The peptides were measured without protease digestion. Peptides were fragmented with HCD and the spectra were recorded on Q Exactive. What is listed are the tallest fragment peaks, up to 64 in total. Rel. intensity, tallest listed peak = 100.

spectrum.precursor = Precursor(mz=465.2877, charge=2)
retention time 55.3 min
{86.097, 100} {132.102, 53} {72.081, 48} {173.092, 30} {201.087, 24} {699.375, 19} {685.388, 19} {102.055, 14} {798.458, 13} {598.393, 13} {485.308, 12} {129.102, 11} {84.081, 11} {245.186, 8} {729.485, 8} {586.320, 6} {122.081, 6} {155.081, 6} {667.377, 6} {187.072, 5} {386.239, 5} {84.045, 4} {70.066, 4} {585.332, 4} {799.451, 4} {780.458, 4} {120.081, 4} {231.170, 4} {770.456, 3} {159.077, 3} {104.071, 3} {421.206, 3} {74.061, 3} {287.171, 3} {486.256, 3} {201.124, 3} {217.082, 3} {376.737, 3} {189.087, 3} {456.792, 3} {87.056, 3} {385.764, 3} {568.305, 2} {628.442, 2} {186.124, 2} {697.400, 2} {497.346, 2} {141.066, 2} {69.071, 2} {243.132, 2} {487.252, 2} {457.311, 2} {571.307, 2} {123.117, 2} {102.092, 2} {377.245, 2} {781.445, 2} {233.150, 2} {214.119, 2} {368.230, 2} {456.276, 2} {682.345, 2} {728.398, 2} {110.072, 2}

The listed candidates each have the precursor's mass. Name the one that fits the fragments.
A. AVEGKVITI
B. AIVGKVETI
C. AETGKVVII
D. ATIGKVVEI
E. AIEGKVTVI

C

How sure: 99%
Peak labels:
72.081 → immonium V
74.061 → immonium T
84.045 → immonium E-H2O
84.081 → immonium K-NH3
86.097 → immonium L/I
102.055 → immonium E
132.102 → y1
141.066 → internal-TG-H2O
159.077 → internal-TG
173.092 → a2
186.124 → internal-GK
201.087 → b2
245.186 → y2
287.171 → internal-TGK
386.239 → internal-TGKV
487.252 → b5
568.305 → b6-H2O
586.320 → b6
628.442 → y6
667.377 → b7-H2O
685.388 → b7
729.485 → y7
780.458 → b8-H2O
781.445 → b8-NH3